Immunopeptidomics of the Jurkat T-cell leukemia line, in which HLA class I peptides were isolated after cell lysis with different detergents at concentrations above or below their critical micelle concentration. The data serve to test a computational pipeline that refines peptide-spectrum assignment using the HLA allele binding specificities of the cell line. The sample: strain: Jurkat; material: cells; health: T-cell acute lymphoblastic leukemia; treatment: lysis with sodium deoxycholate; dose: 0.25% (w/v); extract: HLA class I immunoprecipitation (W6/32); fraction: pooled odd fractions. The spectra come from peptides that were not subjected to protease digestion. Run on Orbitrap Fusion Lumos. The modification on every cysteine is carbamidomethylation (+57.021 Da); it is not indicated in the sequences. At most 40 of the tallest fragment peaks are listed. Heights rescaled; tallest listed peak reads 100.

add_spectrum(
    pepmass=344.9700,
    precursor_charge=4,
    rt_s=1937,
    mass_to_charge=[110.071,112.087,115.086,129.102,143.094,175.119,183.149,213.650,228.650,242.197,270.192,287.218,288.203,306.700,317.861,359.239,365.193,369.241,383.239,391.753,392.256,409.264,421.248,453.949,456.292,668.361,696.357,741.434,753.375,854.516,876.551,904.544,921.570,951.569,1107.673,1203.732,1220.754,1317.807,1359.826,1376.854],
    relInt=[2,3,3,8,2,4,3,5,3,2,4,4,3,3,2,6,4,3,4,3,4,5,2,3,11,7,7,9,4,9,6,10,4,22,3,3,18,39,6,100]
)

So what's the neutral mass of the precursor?
Neutral mass: 1375.851 Da; formula: (m/z − 1.00728) × 4.

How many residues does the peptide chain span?
The peptide has 11 residues.

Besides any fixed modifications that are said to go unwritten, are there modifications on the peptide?
No, nothing to report.

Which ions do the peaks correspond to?
y(1) +R (175.12), y(2) +L (288.20), y(3) +A (359.24), y(4) +P (456.29), y(4)^2 (228.65), y(5)^2 +R (306.70), y(6) +E (741.43), y(7) +L (854.52), y(8) +P (951.57), y(8)^3 (317.86), y(9) +R (1107.67), y(10) +L (1220.75), b(2) +RL (270.19), b(3)^2 +R (213.65), b(6)^2 +PLE (383.24), b(7) +R (921.57), y(10)-NH3 (1203.73), b(3)-NH3 (409.26), b(7)-NH3 (904.54), a(2) (242.20), p (1376.85), immonium R-NH3 (112.09)

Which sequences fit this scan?
RLRPLERPALR
Reliability: very high, 99%